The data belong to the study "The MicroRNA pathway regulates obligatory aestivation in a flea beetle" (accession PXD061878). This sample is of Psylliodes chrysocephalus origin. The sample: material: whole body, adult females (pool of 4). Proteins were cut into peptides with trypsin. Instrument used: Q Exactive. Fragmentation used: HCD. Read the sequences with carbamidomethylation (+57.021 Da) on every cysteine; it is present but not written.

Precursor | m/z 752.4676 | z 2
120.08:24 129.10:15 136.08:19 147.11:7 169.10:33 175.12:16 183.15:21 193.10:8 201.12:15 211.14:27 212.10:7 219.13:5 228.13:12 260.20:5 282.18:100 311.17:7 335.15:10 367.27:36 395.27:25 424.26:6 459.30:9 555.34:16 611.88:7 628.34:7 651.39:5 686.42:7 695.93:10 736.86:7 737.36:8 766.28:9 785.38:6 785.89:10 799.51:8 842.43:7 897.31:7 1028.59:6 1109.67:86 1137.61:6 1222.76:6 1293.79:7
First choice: LPALPNVINIAQLK - 99%
Chemical formula: C70H122N18O18
Intensity explained: 73%
Bonds covered: 9 of 13
Protein match: DRBM domain-containing protein (PSYICH_LOCUS4179, A0A9P0CGT5)
Observed mass: 1502.921 Da
Order not shown by the fragments: P5-V7, N9-I10, A11-Q12
Labelled peaks:
| m/z | ion |
|---|---|
| 129.10 | y1-H2O |
| 147.11 | y1 |
| 169.10 | int(PA) |
| 183.15 | a2 |
| 211.14 | b2 |
| 212.10 | int(PN) |
| 228.13 | int(IN) |
| 260.20 | y2 |
| 282.18 | b3 |
| 311.17 | int(PNV) |
| 367.27 | a4 |
| 395.27 | b4 |
| 424.26 | int(LPNV) |
| 459.30 | y4 |
| 555.34 | y10^2 |
| 611.88 | y11^2 |
| 651.39 | int(PNVINI) |
| 686.42 | y6 |
| 695.93 | y13^2 |
| 799.51 | y7 |
| 1109.67 | y10 |
| 1222.76 | y11 |
| 1293.79 | y12 |